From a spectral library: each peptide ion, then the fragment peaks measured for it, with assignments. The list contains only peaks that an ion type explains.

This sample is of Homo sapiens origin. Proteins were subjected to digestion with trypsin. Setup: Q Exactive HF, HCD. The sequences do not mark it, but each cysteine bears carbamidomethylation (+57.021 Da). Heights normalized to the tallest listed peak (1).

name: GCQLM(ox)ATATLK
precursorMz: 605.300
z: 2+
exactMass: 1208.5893
masses: [129.102, 147.113, 190.064, 218.059, 361.244, 687.403, 751.406, 800.484, 864.484, 992.538]
heights: [0.487, 0.385, 0.299, 1.000, 0.320, 0.413, 0.493, 0.471, 0.362, 0.314]
ion: ["y1-H2O+", "y1+", "a2+", "b2+", "y3+", "y7-CH4SO+", "y7+", "y8-CH4SO+", "y8+", "y9+"]
Chance of being right: 0.99

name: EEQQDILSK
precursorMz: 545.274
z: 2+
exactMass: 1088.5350
masses: [129.102, 130.086, 147.112, 201.123, 216.133, 231.097, 234.144, 240.097, 241.081, 244.092, 258.107, 347.228, 357.175, 369.139, 407.226, 460.312, 575.338, 612.225, 686.371, 703.396, 814.430, 831.452]
heights: [0.284, 0.173, 0.430, 0.140, 0.157, 0.377, 1.000, 0.176, 0.463, 0.131, 0.110, 0.565, 0.105, 0.277, 0.215, 0.190, 0.337, 0.172, 0.204, 0.295, 0.237, 0.120]
ion: ["y1-H2O+", "y1-NH3+", "y1+", "internal LS", "y2-H2O+", "a2+", "y2+", "internal EQ-H2O", "b2-H2O+", "internal QD", "internal EQ", "y3+", "internal QDI", "b3-H2O+", "y7-H2O++", "y4+", "y5+", "b5-H2O+", "y6-NH3+", "y6+", "y7-NH3+", "y7+"]
Chance of being right: 0.99

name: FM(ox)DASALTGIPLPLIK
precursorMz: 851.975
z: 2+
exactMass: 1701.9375
masses: [120.081, 129.102, 260.196, 268.165, 295.110, 324.227, 410.137, 470.332, 481.174, 680.469, 951.620, 1064.707, 1135.741, 1222.773, 1408.834]
heights: [0.418, 0.500, 0.172, 0.207, 0.239, 0.151, 0.438, 1.000, 0.157, 0.962, 0.347, 0.229, 0.200, 0.227, 0.161]
ion: ["immonium F", "y1-H2O+", "y2+", "internal GIP", "b2+", "internal IPL", "b3+", "y4+", "b4+", "y6+", "y9+", "y10+", "y11+", "y12+", "y14+"]
Chance of being right: 0.99